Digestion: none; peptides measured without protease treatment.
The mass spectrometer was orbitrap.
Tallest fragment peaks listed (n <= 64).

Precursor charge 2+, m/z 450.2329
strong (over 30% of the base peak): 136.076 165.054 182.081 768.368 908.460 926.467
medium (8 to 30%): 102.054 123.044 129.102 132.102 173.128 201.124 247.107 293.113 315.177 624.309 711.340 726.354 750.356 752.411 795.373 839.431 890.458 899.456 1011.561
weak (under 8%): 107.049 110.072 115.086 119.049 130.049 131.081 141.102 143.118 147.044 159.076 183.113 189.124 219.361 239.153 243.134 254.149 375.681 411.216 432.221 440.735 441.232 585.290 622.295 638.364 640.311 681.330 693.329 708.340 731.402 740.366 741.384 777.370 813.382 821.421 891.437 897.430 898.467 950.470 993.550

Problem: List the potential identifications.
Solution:
  SARPPDSGL (0.99)

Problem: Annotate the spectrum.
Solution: [(132.10, "y1"), (189.12, "y2"), (585.29, "y6"), (741.38, "y7"), (159.08, "b2"), (315.18, "b3"), (624.31, "b6"), (711.34, "b7"), (768.37, "b8"), (693.33, "b7-18"), (750.36, "b8-18"), (375.68, "b8-18^2"), (131.08, "a2"), (740.37, "a8"), (441.23, "precursor-18^2"), (899.46, "precursor")]

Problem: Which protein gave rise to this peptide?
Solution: Zinc finger protein 407 (ZNF407, Q9C0G0), residues 505 to 513.

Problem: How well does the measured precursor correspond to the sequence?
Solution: Taking 450.2327 as the calculated m/z, the error equals +0.4 ppm.